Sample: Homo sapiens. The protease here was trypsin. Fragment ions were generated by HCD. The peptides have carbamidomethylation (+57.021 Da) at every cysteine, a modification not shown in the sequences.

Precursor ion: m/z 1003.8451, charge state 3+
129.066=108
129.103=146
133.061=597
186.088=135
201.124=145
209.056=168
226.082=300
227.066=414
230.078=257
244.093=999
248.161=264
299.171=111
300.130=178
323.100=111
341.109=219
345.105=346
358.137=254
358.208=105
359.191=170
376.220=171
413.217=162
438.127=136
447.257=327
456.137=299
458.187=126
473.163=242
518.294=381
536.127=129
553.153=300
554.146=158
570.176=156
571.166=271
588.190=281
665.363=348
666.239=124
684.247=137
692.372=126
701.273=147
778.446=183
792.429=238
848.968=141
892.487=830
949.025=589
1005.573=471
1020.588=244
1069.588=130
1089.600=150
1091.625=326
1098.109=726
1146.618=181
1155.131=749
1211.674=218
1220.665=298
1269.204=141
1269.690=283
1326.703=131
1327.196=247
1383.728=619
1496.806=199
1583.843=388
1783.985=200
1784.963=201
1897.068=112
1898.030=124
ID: DQNDDLNGQILSLSLYEAKNLFAAQTK
How sure: high, 99%
Other possibilities: none
PTMs: none; Neutral mass: 3008.513 Da; Residues whose order the peaks leave open: D1-Q2, L11-S12, T26-K27
Fragment annotation: b2 244.093, y8 892.487, y21++ 1155.131, y20++ 1098.109, y12 1383.728, y17++ 949.025, y18++ 1005.573, b2-NH3 227.066, y14 1583.843, y5 518.294, y6 665.363, internal NDD 345.105, y4 447.257, y10 1091.625, b2-H2O 226.082, b4-NH3 456.137, y11 1220.665, b5 588.190, b5-NH3 571.166, y2 248.161, internal ND 230.078, b3 358.137, y24++ 13C 1327.196, y9 1020.588, b4 473.163, y14++ 792.429, b3-NH3 341.109, y22++ 1211.674, y13 1496.806, y7 778.446, y21-NH3++ 1146.618, internal NGQ 300.130, y3 376.220, y3-NH3 359.191, internal LNGQ 413.217, b5-H2O 570.176, y20-NH3++ 1089.600, b6 701.273, y1-H2O 129.103, internal LS 201.124, y15++ 848.968, b6-NH3 684.247, internal GQ 186.088, y24++ 1326.703, y19++ 1069.588, internal NDDL 458.187, y12++ 692.372, internal GQI 299.171, y3-H2O 358.208